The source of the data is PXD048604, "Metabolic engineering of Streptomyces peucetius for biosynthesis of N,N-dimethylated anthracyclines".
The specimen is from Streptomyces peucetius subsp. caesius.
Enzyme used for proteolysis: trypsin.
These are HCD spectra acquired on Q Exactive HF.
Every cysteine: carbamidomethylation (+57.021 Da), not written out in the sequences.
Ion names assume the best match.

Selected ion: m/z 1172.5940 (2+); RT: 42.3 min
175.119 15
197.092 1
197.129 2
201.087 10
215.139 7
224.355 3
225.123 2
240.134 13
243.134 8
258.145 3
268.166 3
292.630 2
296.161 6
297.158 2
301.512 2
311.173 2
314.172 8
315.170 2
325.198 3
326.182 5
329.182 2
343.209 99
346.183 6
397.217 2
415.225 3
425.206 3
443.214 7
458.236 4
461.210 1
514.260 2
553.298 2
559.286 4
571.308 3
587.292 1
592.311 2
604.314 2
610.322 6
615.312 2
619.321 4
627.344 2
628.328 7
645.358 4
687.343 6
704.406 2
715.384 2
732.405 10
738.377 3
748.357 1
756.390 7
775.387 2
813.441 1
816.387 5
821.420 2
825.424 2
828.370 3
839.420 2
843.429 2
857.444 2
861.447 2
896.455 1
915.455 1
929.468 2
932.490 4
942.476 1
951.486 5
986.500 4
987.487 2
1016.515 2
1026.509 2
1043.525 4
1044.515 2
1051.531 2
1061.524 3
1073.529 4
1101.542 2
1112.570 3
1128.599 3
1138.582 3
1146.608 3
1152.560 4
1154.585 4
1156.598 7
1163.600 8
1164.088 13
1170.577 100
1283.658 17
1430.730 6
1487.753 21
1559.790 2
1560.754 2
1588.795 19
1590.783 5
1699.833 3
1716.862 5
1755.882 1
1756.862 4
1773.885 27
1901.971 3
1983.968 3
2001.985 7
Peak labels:
y1 +R	175.119
y3 +PA	343.209
y4 +D	458.236
y5 +T	559.286
y6 +Q	687.343
y7 +E	816.387
y8 +I	929.468
y9 +G	986.500
y10 +S	1073.529
y11 +P	1170.577
y12 +I	1283.658
y13 +F	1430.730
y14 +G	1487.753
y15 +T	1588.795
y16 +Q	1716.862
y17 +G	1773.885
y18 +K	1901.971
y18++	951.486
y20++ +AE	1051.531
b2 +EL	243.134
b3 +A	314.172
b4 +E	443.214
b5 +K	571.308
b6 +G	628.328
b7 +Q	756.390
b8 +T	857.444
b10 +GF	1061.524
b19	2001.985
y3-H2O	325.198
y3-NH3	326.182
y11-H2O	1152.560
y16-NH3	1699.833
y17-H2O	1755.882
y17-NH3	1756.862
y18-H2O++	942.476
b2-H2O	225.123
b3-H2O	296.161
b4-H2O	425.206
b5-H2O	553.298
b6-H2O	610.322
b7-H2O	738.377
b8-H2O	839.420
b9-H2O	896.455
b10-H2O	1043.525
b11-H2O	1156.598
b19-H2O	1983.968
a2	215.139
precursor-H2O++	1163.600
precursor-NH3++	1164.088
internal AE	201.087
internal EK-H2O	240.134
internal EK	258.145
internal AEK-H2O	311.173
internal AEK	329.182
Sequences that fit:
1. ELAEKGQTGFIPSGIEQTDPAR | 99%
PTMs: none; Calculated monoisotopic mass: 2343.1707 Da; Cleavages seen: 19 of 21; Protein: cytochrome-c oxidase (coxB, A0ABY6I3Y4); Location: 287-308; Species: Streptomyces peucetius; Order not fixed by the main ion series: E1-L2, P20-A21